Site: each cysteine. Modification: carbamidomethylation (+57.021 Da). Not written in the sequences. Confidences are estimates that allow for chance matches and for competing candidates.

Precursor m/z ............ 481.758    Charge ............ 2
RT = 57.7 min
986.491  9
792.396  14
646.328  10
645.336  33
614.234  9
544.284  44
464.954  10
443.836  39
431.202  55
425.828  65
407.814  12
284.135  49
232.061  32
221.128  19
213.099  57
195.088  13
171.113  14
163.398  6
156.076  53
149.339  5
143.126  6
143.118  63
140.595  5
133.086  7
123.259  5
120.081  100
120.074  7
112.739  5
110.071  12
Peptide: GLFTLFAGH
Confidence: 99%
Other contenders: none close
PTMs: none
Calculated mass: 961.5022 Da
Intensity explained: 67%
Bond coverage: 7 of 8
From protein: HEAT repeat-containing protein 1 (HEATR1, Q9H583)
Protein's organism: Homo sapiens
Order not shown by the fragments: G1-L2
Peak assignments: 156.08 is y1; 213.10 is y2; 284.14 is y3; 431.20 is y4; 544.28 is y5; 645.34 is y6; 792.40 is y7; 171.11 is b2; 195.09 is y2-18; 143.12 is a2; 110.07 is imm. H; 120.08 is imm. F

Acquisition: Material from Homo sapiens was analysed. Ion dissociation was performed by HCD.